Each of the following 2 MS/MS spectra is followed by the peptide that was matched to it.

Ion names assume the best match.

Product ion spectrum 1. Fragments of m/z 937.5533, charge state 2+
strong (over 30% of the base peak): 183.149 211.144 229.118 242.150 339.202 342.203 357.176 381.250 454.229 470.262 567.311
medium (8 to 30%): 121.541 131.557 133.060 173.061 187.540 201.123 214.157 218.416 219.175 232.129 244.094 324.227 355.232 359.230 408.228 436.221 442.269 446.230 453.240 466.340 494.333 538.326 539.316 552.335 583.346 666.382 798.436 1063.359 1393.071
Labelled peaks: 133.060: y1 +N, 232.129: y2 +V, 798.436: y7, 229.118: b2 +LD, 342.203: b3 +L, 470.262: b4 +Q, 583.346: b5 +I, 453.240: b4-NH3, 201.123: a2, 442.269: a4, 324.227: internal IPI, 339.202: internal QIP, 355.232: internal LQI, 357.176: internal DLQ, 381.250: internal PIIG, 454.229: internal PIQD, 494.333: internal PIIGI, 567.311: internal PIQDL, 666.382: internal PIQDLV
Call: LDLQIPIIGIPIQDLVN (90%)
Modifications: none
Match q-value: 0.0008
Cleavage: one end was not made by the enzyme

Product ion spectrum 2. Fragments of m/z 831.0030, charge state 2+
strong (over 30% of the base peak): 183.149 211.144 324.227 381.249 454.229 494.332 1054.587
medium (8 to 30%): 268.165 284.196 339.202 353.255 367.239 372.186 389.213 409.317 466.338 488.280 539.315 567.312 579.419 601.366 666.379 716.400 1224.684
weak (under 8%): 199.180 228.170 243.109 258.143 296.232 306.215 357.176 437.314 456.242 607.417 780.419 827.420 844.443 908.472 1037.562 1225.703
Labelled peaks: 389.213: y3 +NQK, 488.280: y4 +V, 601.366: y5 +L, 844.443: y7 +QD, 1054.587: y9 +PI, 1224.684: y11 +GI, 211.144: b2 +IP, 324.227: b3 +I, 437.314: b4 +I, 494.332: b5 +G, 607.417: b6 +I, 258.143: y2-NH3, 372.186: y3-NH3, 827.420: y7-NH3, 1037.562: y9-NH3, 306.215: b3-H2O, 183.149: a2, 296.232: a3, 409.317: a4, 466.338: a5, 579.419: a6, 243.109: internal NQ, 268.165: internal GIP, 284.196: internal IIG, 339.202: internal PIQ, 357.176: internal IQD, 381.249: internal PIIG, 454.229: internal PIQD, 456.242: internal QDLV, 567.312: internal PIQDL, 666.379: internal PIQDLV
Call: IPIIGIPIQDLVNQK (99%)
Modifications: none
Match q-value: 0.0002
Cleavage: one end was not made by the enzyme

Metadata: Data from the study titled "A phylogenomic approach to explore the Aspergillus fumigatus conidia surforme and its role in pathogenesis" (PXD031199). Protease for the digest: trypsin. Run on Q Exactive HF.